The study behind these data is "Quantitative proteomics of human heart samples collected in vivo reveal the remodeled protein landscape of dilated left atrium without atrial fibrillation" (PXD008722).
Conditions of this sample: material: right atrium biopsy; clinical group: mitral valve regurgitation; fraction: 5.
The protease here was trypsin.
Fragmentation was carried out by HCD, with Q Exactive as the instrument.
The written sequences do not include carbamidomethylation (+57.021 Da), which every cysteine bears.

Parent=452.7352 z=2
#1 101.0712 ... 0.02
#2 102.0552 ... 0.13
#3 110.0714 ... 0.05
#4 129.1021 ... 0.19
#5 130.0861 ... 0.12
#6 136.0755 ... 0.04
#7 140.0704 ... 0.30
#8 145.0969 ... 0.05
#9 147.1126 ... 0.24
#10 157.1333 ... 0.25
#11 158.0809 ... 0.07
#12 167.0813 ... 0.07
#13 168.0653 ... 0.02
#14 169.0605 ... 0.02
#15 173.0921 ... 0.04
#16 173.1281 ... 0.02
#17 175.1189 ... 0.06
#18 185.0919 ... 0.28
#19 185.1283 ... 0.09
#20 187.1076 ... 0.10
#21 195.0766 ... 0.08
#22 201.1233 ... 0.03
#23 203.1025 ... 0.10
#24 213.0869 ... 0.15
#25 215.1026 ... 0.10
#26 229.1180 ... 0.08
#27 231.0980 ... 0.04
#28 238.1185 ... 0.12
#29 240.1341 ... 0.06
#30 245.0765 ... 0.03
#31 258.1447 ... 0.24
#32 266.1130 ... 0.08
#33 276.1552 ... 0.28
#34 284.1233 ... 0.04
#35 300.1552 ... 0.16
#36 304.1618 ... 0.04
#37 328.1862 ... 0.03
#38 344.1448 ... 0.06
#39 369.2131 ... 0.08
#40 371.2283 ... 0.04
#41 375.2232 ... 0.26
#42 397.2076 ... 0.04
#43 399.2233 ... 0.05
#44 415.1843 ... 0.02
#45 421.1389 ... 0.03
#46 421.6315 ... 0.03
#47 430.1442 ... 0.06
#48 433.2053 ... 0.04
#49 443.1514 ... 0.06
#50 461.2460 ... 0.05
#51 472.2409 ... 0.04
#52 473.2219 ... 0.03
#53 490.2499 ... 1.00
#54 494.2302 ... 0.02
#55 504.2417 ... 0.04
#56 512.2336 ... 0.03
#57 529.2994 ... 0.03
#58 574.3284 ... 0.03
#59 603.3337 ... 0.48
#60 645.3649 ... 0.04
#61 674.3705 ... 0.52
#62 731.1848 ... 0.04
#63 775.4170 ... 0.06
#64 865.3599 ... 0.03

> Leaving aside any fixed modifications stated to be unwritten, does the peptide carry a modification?
Modifications to report: none.

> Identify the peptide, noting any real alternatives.
  ETAIDVEK (prob. 99%)

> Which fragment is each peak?
a(1) at 102.0552 | y(1)-H2O at 129.1021 | y(1)-NH3 at 130.0861 | int(TA-CO) at 145.0969 | y(1) at 147.1126 | int(AI-CO) at 157.1333 | int(TA) at 173.0921 | int(AI) at 185.1283 | int(DV-CO) at 187.1076 | int(ID-CO) at 201.1233 | a(2) at 203.1025 | b(2)-H2O at 213.0869 | int(DV) at 215.1026 | int(ID) at 229.1180 | b(2) at 231.0980 | y(2)-H2O at 258.1447 | y(2) at 276.1552 | b(3)-H2O at 284.1233 | int(AID) at 300.1552 | int(IDV) at 328.1862 | int(DVE) at 344.1448 | y(3) at 375.2232 | b(4)-H2O at 397.2076 | int(AIDV) at 399.2233 | y(4)-H2O at 472.2409 | y(4)-NH3 at 473.2219 | y(4) at 490.2499 | b(5)-H2O at 512.2336 | y(5) at 603.3337 | y(6) at 674.3705 | y(7) at 775.4170

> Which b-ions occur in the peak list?
b2.

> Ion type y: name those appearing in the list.
y1, y2, y3, y4, y5, y6 and y7.

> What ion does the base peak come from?
That peak, m/z 490.2499, is y(4): the last 4 residues (DVEK), charge 1+.

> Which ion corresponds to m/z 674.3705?
m/z 674.3705 corresponds to y(6), i.e. the last 6 residues (AIDVEK), charge 1+.